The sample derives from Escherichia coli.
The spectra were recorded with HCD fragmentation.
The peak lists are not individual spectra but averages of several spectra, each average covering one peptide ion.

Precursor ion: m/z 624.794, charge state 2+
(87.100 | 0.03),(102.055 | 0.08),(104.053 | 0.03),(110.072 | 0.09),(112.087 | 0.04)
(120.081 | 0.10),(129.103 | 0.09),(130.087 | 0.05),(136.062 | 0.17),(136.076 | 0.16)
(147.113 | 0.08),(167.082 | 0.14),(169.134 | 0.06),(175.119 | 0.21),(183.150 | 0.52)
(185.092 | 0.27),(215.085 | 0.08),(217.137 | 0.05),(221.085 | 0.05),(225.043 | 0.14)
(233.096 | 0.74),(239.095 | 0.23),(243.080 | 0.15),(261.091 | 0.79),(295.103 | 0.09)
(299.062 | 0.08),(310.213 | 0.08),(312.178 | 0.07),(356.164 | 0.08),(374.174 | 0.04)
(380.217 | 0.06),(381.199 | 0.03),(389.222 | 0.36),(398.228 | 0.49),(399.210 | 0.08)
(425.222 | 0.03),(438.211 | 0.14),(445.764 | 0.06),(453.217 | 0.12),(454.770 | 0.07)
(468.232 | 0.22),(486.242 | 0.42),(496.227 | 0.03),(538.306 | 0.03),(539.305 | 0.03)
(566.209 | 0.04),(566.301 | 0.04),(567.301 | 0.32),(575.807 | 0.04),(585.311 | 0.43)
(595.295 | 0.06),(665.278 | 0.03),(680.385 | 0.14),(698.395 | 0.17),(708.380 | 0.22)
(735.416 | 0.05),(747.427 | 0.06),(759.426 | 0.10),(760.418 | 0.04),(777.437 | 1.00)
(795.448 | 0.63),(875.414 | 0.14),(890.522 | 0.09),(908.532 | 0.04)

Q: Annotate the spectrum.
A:
102.055: a1
104.053: imm(M)
110.072: imm(H)
112.087: imm(R-NH3)
175.119: y1
233.096: a2
243.080: b2-H2O
261.091: b2
310.213: internal-PLV
312.178: y2
356.164: b3-H2O
374.174: b3
381.199: y3-H2O
389.222: y7-H3PO4++
399.210: y3
438.211: y7++
445.764: y8-H3PO4++
453.217: b4-H2O
468.232: y4-H3PO4
486.242: y8-NH3++
566.209: y4
566.301: b5-H2O
567.301: y5-H3PO4
575.807: parent-H3PO4++
665.278: y5
680.385: y6-H3PO4
777.437: y7-H3PO4
875.414: y7
890.522: y8-H3PO4

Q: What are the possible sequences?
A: EMLPLVS[+79.9663]SHR (90%) / EMLPLVSS[+79.9663]HR (5%)
Positional isomers that this scan does not fully resolve.